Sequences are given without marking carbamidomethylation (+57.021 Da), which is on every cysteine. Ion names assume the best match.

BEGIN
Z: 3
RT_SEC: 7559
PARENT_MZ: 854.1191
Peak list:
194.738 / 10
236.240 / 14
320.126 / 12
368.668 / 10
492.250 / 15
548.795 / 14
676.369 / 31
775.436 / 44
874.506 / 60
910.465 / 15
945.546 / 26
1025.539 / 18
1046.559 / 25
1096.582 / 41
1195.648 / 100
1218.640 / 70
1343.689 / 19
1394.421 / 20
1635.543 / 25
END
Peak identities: 320.126 -> internal FGD | 548.795 -> b10 2+ | 676.369 -> y5 | 775.436 -> y6 | 874.506 -> y7 | 945.546 -> y8 | 1025.539 -> b9 | 1096.582 -> b10 | 1195.648 -> b11 | 1218.640 -> y11
Ranking:
1. LDLQNGRIDAVFGDTAVVTEWLK, strong
Modifications: none; Molecular formula: C115H182N30O36; Monoisotopic mass: 2559.3333 Da; Precursor mass error: +0.8 ppm; Share of listed intensity explained: 73%; Bond coverage: 8 of 22; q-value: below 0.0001; Precursor neutral mass: 2559.335 Da; Residues the ladder does not order: L1-D9, G13-T15, T19-K23

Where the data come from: Organism(s): Salmonella enterica subsp. enterica serovar Typhimurium str. 14028S. Digestion protease: trypsin. For these measurements the instrument was Q Exactive.